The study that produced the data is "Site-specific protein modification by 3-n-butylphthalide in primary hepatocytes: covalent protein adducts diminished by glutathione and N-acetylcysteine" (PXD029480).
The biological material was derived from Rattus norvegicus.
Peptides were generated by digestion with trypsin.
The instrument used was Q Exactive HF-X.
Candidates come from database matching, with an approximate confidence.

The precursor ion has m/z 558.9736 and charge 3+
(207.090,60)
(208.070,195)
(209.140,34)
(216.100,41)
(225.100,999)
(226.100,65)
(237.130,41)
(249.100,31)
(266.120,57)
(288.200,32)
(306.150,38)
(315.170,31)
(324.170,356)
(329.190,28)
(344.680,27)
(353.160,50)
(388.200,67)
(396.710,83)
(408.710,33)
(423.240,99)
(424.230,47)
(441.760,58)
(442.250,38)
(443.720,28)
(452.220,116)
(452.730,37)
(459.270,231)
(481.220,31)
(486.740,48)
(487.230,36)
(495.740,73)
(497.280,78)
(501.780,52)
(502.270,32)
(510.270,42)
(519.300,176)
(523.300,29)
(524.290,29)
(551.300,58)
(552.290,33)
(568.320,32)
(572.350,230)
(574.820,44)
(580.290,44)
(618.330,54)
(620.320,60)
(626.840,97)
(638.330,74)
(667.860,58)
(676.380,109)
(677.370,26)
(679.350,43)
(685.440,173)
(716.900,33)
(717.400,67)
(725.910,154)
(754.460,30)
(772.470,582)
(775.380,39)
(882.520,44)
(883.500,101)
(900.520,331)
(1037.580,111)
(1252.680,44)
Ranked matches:
1. SHVVSQHQSLLGNIR - 0.99
Modifications: none
Theoretical neutral mass: 1673.8962 Da
Backbone bonds with an ion: 11 of 14
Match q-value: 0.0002
Order not fixed by the main ion series: S1-H2, G12-N13, I14-R15
Interpreted peaks:
b2-H2O: 207.09
internal SQ: 216.10
b2: 225.10
y2: 288.20
b3-H2O: 306.15
internal VSQ: 315.17
b3: 324.17
internal SQH: 353.16
b7 2+: 388.20
b4: 423.24
y8-H2O 2+: 441.76
y8-NH3 2+: 442.25
b8-NH3 2+: 443.72
b8 2+: 452.22
y4: 459.27
internal SQHQ: 481.22
b9-H2O 2+: 486.74
b9-NH3 2+: 487.23
b9 2+: 495.74
b5: 510.27
y9 2+: 519.30
b10 2+: 552.29
y5: 572.35
y10-NH3 2+: 574.82
y11-NH3 2+: 618.33
b6-H2O: 620.32
y11 2+: 626.84
b6: 638.33
y12-NH3 2+: 667.86
y12 2+: 676.38
y6: 685.44
y13-H2O 2+: 716.90
y13-NH3 2+: 717.40
y13 2+: 725.91
y7-H2O: 754.46
y7: 772.47
b7: 775.38
y8-H2O: 882.52
y8-NH3: 883.50
y8: 900.52
y9: 1037.58
y11: 1252.68